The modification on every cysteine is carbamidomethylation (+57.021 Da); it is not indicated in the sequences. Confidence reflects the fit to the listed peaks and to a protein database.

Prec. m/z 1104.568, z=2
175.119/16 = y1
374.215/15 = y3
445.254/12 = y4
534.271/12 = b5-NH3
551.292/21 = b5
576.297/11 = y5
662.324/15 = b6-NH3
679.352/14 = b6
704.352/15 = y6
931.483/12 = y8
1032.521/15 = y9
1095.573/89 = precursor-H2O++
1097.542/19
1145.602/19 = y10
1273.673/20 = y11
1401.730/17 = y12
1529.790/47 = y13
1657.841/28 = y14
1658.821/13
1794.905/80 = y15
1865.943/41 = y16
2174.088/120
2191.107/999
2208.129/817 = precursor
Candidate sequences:
- QTIAHQQQQLTNLQMAAQR	99%
PTMs: none
Molecular formula: C91H154N32O30S
Matched intensity: 53%
Bonds covered: 14 of 18
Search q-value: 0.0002
Protein match: Isoform 2 of Poly(U)-binding-splicing factor PUF60 (PUF60, Q9UHX1-2)
Protein positions: 86-104
Neutral mass: 2207.121 Da
Order not shown by the fragments: Q1-I3, N12-L13, A17-Q18

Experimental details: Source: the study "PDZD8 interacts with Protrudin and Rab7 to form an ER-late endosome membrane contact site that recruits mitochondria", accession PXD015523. The biological source of the sample is Homo sapiens. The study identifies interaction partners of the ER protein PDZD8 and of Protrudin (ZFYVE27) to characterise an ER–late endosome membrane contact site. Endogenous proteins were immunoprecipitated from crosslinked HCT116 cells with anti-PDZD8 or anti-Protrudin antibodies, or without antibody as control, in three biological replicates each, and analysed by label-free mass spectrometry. DSP-crosslinked HCT116 lysates; antibody pull-down on protein G magnetic beads, on-column trypsin digestion, C18 StageTips; 50 cm PepMap column, 140 min gradient, Q Exactive Plus, data-dependent top-10 HCD; MaxQuant/Andromeda peak lists. Sample conditions: strain: HCT116; material: cells; treatment: DSP crosslinking; extract: immunoprecipitation, on-bead tryptic digest. The protease used was trypsin. Instrument of acquisition: Q Exactive Plus. Note that fragments of known charge are reported as if singly charged.